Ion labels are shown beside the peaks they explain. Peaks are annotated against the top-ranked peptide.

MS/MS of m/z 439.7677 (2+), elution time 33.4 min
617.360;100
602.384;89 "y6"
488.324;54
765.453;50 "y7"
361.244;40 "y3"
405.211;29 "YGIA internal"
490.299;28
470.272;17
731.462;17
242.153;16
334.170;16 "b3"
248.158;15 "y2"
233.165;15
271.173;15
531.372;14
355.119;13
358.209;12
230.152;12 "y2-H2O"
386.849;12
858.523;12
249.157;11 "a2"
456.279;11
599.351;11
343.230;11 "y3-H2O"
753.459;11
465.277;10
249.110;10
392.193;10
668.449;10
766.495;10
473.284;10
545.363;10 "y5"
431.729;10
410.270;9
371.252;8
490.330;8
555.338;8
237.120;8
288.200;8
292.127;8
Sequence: LYGIAITK [fairly high, 90%]
Theoretical neutral mass: 877.5273 Da; Share of listed intensity explained: 37%; Cleavages seen: 5 of 7; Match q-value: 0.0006; Protein: TonB-dependent receptor (CCNA_03263, A0A0H3CCQ2); Position in protein: 928-935; Protein's organism: Caulobacter vibrioides; Neutral mass: 877.521 Da; Order not shown by the fragments: I4-A5, T7-K8

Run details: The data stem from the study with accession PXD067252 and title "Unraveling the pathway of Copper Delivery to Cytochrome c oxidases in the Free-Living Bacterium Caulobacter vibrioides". The sample comes from Caulobacter vibrioides NA1000. Proteins were proteolysed with trypsin. MS/MS acquired on timsTOF Pro.